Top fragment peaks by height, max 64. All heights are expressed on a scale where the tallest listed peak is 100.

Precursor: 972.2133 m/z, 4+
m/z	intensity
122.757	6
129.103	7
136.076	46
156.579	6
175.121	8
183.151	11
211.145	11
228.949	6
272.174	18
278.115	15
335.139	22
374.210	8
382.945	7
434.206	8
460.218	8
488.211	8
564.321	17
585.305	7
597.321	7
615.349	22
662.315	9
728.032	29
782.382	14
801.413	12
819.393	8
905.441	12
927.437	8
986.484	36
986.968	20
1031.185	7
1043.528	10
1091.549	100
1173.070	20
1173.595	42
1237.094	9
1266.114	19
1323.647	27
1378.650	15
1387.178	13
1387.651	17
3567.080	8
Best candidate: YNGVAYSASTVENGQYPIYAFEHMYTKGEPTGNVK [highly likely]
Molecular formula: C175H253N43O56S
Mass error: +6.4 ppm
Intensity explained: 61%
From protein: Phosphate-binding protein (DEACI_1036, A0A8S0VW57)
Residues: 225-259
Species: Acididesulfobacillus acetoxydans
Order not fixed by the main ion series: Y1-N2, A5-V11, E12-G14, P17-I18, Y19-M24, Y25-K27, G28-E29, P30-K35
Fragment annotation:
m/z 1091.549: y19++
m/z 136.076: imm(Y)
m/z 986.484: y17++
m/z 728.032: y19+++
m/z 615.349: y6
m/z 335.139: b3
m/z 1173.070: y20++
m/z 1378.650: y24-NH3++
m/z 278.115: b2
m/z 782.382: y20+++
m/z 1387.178: y24++
m/z 801.413: y8
m/z 183.151: int. PI-CO
m/z 211.145: int. PI
m/z 1237.094: y21++
m/z 434.206: b4
m/z 374.210: int. YPI
m/z 488.211: b5-NH3
m/z 129.103: y1-H2O
m/z 597.321: y11++

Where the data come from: The specimen is from Acididesulfobacillus acetoxydans. Sample conditions: strain: DSM 29876; material: cells; medium: anoxic basal medium with glycerol and yeast extract; time: mid-exponential phase; treatment: nitrate as electron acceptor (20 mM nitrate). Proteolysis: trypsin. Recorded with HCD fragmentation (instrument: Orbitrap Exploris 480).